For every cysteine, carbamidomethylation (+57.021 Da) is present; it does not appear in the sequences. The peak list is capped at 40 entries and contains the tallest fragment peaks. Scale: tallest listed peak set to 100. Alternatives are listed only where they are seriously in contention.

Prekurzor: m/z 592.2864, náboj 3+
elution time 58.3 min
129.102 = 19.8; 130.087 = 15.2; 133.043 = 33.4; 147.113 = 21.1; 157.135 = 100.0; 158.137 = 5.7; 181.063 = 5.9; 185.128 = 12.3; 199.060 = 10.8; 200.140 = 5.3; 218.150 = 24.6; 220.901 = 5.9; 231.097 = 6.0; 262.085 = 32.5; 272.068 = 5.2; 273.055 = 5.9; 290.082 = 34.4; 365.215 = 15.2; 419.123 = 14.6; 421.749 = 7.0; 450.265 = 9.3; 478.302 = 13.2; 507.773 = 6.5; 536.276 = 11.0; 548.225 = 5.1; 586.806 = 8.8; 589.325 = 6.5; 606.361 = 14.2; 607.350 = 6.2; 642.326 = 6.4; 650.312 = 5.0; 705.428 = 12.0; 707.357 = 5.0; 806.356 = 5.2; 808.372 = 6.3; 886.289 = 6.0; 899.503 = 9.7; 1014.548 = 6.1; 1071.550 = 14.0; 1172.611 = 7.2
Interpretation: AICEETGN[Deamidated]GHVQLFAK, near certain
Mods: deamidation on N8
Formula: C76H119N21O26S
Mass error: +1.0 ppm
Backbone bonds with an ion: 12 of 15
Source protein: Pyruvate kinase (pyk, A0A0H2ZQE0)
Position in protein: 233-248
Observed mass: 1773.837 Da
Annotated peaks:
  157.135 a2
  290.082 CE internal
  133.043 Imm-C(cam)
  262.085 CE-CO internal
  218.150 y2
  147.113 y1
  129.102 y1-H2O
  130.087 y1-NH3
  365.215 y3
  419.123 CEE internal
  606.361 y5
  1071.550 y10
  478.302 y4
  185.128 b2
  705.428 y6
  536.276 y10^2
  899.503 y8
  450.265 y8^2
  586.806 y11^2
  1172.611 y11
  421.749 y7^2
  507.773 y9^2
  642.326 y12-H2O^2
  1014.548 y9
  231.097 ET internal
  158.137 a2 isotope
  200.140 y2-H2O
  806.356 b15-NH3^2
  272.068 CE-H2O internal

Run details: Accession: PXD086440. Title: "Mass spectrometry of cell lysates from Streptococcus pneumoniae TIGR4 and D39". Species listed for the study: Streptococcus pneumoniae TIGR4 and Streptococcus pneumoniae D39. Digestion: trypsin. Which instrument? Q Exactive HF.